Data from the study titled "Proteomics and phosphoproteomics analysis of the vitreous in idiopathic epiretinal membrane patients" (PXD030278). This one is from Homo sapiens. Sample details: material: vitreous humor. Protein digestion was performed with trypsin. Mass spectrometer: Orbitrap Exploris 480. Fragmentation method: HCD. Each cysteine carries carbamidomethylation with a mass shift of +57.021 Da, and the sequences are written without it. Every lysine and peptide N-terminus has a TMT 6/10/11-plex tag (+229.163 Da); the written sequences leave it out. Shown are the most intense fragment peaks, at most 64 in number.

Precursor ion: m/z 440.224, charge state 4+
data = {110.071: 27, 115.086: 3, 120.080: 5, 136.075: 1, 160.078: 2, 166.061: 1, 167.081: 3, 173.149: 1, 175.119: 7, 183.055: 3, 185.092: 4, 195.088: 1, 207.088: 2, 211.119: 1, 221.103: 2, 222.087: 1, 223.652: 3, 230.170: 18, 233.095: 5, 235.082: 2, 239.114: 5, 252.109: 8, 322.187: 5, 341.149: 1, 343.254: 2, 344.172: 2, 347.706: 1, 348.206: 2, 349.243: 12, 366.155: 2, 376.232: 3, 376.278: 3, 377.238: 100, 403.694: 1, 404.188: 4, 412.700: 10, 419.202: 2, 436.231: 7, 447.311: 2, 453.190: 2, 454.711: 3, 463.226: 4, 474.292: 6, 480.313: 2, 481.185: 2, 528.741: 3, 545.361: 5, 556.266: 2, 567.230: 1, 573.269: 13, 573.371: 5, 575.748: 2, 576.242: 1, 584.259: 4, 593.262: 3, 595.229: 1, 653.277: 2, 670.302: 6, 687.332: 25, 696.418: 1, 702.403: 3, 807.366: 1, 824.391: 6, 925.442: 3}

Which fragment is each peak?
175.119: y1 +R
322.187: y2 +F
436.231: y3 +N
687.332: y5 +NH
344.172: y5++
824.391: y6 +H
412.700: y6++
925.442: y7 +T
463.226: y7++
528.741: y8++ +M
593.262: y9++ +E
377.238: b1 +F
474.292: b2 +P
702.403: b4 +VE
419.202: y3-NH3
556.266: y4-NH3
670.302: y5-NH3
807.366: y6-NH3
404.188: y6-NH3++
454.711: y7-NH3++
584.259: y9-H2O++
349.243: a1
545.361: a3
211.119: int. TH-CO
221.103: int. TH-H2O
233.095: int. MT
239.114: int. TH
252.109: int. HN
366.155: int. NHN
110.071: Imm-H
120.080: Imm-F
230.170: whole tag

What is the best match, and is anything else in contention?
1. FPVEMTHNHNFR	99%

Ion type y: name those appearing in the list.
y1, y2, y3, y5, y6, y7, y8 and y9.